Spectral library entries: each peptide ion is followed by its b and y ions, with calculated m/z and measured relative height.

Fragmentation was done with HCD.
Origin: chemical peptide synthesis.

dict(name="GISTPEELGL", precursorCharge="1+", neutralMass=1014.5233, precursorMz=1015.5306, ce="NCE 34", mz=[132.10,171.11,189.12,258.14,302.21,359.19,431.25,456.25,560.29,585.29,657.35,714.33,758.39,827.41], int=[4,40,20,10,8,7,10,2,2,4,100,11,6,4], ion=["y1+","b2+","y2+","b3+","y3+","b4+","y4+","b5+","y5+","b6+","y6+","b7+","y7+","b8+"])

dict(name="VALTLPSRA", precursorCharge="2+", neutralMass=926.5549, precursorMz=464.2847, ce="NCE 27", mz=[171.11,215.62,272.17,284.20,333.19,379.23,385.24,430.24,498.33,543.32,644.37,757.46,828.49], int=[38,1,6,11,1,6,12,100,3,41,73,41,15], ion=["b2+","y4++","y5++","b3+","y3+","y7++","b4+","y4+","b5+","y5+","y6+","y7+","y8+"])

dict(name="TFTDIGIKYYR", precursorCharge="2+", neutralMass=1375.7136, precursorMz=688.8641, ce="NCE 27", mz=[175.12,249.12,338.18,350.17,400.23,456.77,465.20,501.25,514.28,564.81,578.28,629.34,635.30,638.34,742.42,748.39,799.45,912.53,1027.56,1039.55,1128.60,1202.61], int=[9,52,8,10,3,29,38,20,16,92,8,35,8,23,15,5,100,31,27,3,62,2], ion=["y1+","b2+","y2+","b3+","y6++","y7++","b4+","y3+","y8++","y9++","b5+","y4+","b6+","y10++","y5+","b7+","y6+","y7+","y8+","b9+","y9+","b10+"])

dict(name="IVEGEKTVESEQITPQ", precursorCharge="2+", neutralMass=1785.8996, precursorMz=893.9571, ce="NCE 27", mz=[147.08,213.16,244.13,345.18,656.36,665.33,721.87,757.41,772.40,856.48,985.52,1201.59,1329.65,1442.74,1543.79], int=[8,3,100,17,1,4,1,2,4,2,3,2,4,5,15], ion=["y1+","b2+","y2+","y3+","b6+","b12++","b13++","b7+","b14++","b8+","b9+","b11+","b12+","b13+","b14+"])

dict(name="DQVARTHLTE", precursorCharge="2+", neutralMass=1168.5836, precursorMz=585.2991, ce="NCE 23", mz=[244.09,249.11,404.71,461.25,511.77,527.79,808.41,921.49], int=[33,33,33,67,100,17,17,17], ion=["b2+","y2+","b7++","b8++","b9++","y9++","b7+","b8+"])

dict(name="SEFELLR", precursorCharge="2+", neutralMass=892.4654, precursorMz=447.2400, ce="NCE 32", mz=[175.12,217.08,288.20,339.20,401.29,530.33,677.40,806.44], int=[16,30,9,2,31,37,100,4], ion=["y1+","b2+","y2+","y5++","y3+","y4+","y5+","y6+"])

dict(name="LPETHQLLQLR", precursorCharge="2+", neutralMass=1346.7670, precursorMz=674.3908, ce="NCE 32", mz=[175.12,211.14,288.20,340.19,416.26,441.23,454.28,504.80,529.35,569.32,578.29,617.85,642.43,706.35,770.49,819.44,907.55,932.52,1008.59,1060.58,1137.64,1173.66,1234.69], int=[12,9,5,7,10,4,15,21,13,9,3,100,22,7,34,5,24,2,18,2,16,2,5], ion=["y1+","b2+","y2+","b3+","y3+","b4+","y7++","y8++","y4+","y9++","b5+","y10++","y5+","b6+","y6+","b7+","y7+","b8+","y8+","b9+","y9+","b10+","y10+"])

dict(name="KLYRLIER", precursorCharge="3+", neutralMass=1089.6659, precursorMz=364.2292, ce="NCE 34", mz=[175.12,304.16,343.72,417.25,425.25,481.79,530.33], int=[33,5,3,7,37,100,8], ion=["y1+","y2+","y5++","y3+","y6++","y7++","y4+"])

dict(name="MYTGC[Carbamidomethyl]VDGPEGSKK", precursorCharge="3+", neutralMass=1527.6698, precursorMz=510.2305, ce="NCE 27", mz=[147.11,275.21,295.11,323.18,351.69,396.16,409.21,419.26,458.74,538.76,548.30,567.27,613.21,617.79,645.36,699.32,702.38,817.41,916.47,1133.53], int=[3,1,13,6,12,3,2,5,1,8,2,20,4,100,6,58,18,15,5,3], ion=["y1+","y2+","b2+","y6++","y7++","b3+","y8++","y4+","y9++","y10++","y5+","y11++","b5+","y12++","y6+","y13++","y7+","y8+","y9+","y11+"])

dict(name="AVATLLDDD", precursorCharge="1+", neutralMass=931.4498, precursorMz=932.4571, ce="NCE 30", mz=[171.11,242.15,249.07,343.20,364.10,456.28,477.18,569.37,590.27,684.39,762.35], int=[58,54,29,100,20,56,37,8,15,5,5], ion=["b2+","b3+","y2+","b4+","y3+","b5+","y4+","b6+","y5+","b7+","y7+"])

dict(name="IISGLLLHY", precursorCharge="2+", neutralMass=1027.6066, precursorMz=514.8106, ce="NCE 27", mz=[227.18,314.21,319.14,371.23,432.22,458.27,484.31,545.31,658.39,715.41,802.45,915.53], int=[27,3,19,4,6,2,3,4,2,8,100,10], ion=["b2+","b3+","y2+","b4+","y3+","y8++","b5+","y4+","y5+","y6+","y7+","y8+"])

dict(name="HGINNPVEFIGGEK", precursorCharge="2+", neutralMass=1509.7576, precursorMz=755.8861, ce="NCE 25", mz=[195.09,308.17,390.20,422.21,503.28,536.26,650.35,779.39,861.42,975.51,1008.49,1121.57,1203.60,1316.68,1373.71], int=[80,40,80,20,20,60,40,20,20,100,20,40,40,40,40], ion=["b2+","b3+","y4+","b4+","y5+","b5+","y6+","y7+","b8+","y9+","b9+","b10+","y11+","y12+","y13+"])

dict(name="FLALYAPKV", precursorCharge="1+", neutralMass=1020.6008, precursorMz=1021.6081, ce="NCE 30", mz=[246.18,261.16,332.20,343.23,414.27,445.28,577.33,608.34,679.38,690.42,761.46,776.43], int=[17,23,62,100,47,22,24,15,12,6,6,3], ion=["y2+","b2+","b3+","y3+","y4+","b4+","y5+","b5+","b6+","y6+","y7+","b7+"])

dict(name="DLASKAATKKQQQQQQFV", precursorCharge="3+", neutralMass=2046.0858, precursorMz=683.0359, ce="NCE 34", mz=[118.09,229.12,265.15,300.16,387.19,393.21,507.80,515.28,571.83,586.32,635.86,657.36,699.89,758.40,763.92,766.91,827.95,874.48,886.50,891.98,909.99,965.51,1014.59,1142.65,1270.71], int=[27,100,81,41,18,3,3,20,8,25,12,14,19,8,24,3,26,5,5,22,2,2,3,2,2], ion=["y1+","b2+","y2+","b3+","b4+","y3+","b10++","b5+","b11++","b6+","b12++","b7+","b13++","b8+","b14++","y13++","b15++","y15++","b9+","b16++","y16++","b17++","b10+","b11+","b12+"])